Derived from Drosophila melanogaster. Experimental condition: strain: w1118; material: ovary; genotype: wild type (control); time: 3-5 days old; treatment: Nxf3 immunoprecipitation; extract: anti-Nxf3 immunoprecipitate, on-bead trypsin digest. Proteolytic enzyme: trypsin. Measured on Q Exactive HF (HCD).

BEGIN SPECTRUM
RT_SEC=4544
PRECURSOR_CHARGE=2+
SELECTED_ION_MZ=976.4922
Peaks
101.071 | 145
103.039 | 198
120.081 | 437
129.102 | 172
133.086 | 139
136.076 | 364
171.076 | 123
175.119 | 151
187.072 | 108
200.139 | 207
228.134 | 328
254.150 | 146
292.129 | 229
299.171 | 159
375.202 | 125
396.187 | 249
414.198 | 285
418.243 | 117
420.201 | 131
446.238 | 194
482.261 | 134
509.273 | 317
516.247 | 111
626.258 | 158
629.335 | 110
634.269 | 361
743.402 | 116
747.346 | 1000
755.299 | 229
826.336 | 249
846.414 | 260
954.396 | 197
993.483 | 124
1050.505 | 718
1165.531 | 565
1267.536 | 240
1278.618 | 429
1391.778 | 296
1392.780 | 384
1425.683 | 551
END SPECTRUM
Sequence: EGINIFLDGFVPTENMR
Confidence: 0.90
Competing matches: none close
PTMs: none
Chemical formula: C87H134N22O27S
Monoisotopic mass: 1950.9509 Da
Explained intensity: 57%
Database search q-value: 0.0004
Protein: Protein Pixie (pix, Q9VSS1)
Protein positions: 315-331
Neutral mass: 1950.970 Da
Labelled peaks: y1 at 175.119, y3 at 420.201, y6 at 747.346, y7 at 846.414, y8 at 993.483, y9 at 1050.505, y10 at 1165.531, y11 at 1278.618, y12 at 1425.683, b2 at 187.072, b4 at 414.198, b4-H2O at 396.187, b5-H2O at 509.273, IN-CO internal at 200.139, IN internal at 228.134, NIF internal at 375.202, imm. F at 120.081